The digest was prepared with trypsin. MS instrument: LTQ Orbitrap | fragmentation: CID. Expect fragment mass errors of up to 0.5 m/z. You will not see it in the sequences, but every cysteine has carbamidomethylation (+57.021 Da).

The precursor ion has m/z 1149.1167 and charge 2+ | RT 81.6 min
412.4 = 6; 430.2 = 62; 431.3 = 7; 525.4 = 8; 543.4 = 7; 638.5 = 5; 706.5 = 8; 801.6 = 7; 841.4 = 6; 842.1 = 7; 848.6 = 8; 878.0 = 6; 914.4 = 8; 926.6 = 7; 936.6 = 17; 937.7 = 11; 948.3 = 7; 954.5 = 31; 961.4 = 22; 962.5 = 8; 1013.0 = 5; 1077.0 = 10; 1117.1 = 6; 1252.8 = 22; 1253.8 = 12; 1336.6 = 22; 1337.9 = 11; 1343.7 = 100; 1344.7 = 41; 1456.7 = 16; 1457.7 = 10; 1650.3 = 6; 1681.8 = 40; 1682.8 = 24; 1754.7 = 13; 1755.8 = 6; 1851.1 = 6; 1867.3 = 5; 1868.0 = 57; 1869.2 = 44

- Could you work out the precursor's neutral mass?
  A neutral mass of 2296.219 Da follows from (m/z − 1.00728) × 2.

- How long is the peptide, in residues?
  Its length is 21 residues.

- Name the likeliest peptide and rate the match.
  WSEVNPKLPAVDIAAYIPGEK
P(correct): 99%
Close rivals: none

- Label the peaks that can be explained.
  [(430.2, "y4"), (543.4, "y5"), (706.5, "y6"), (848.6, "y8"), (961.4, "y9"), (1343.7, "y13"), (1456.7, "y14"), (1681.8, "y16"), (948.3, "y18++"), (1013.0, "y19++"), (841.4, "b7"), (954.5, "b8"), (1336.6, "b12"), (1754.7, "b16"), (878.0, "b16++"), (1868.0, "b17"), (525.4, "y5-H2O"), (936.6, "b8-H2O"), (1851.1, "b17-NH3"), (926.6, "a8"), (431.3, "y4 iso1"), (937.7, "b8-H2O iso1"), (962.5, "y9 iso1"), (1344.7, "y13 iso1"), (1457.7, "y14 iso1"), (1682.8, "y16 iso1"), (1755.8, "b16 iso1")]

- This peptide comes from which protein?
  Phosphonate ABC transporter substrate-binding protein (E0H31_21360, A0A8G2MNJ0, Rhizobium leguminosarum), residues 154 to 174 (not unique: other genes encoding it, 1).

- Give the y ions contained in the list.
  y4, y5, y6, y8, y9, y13, y14, y16, y18 and y19.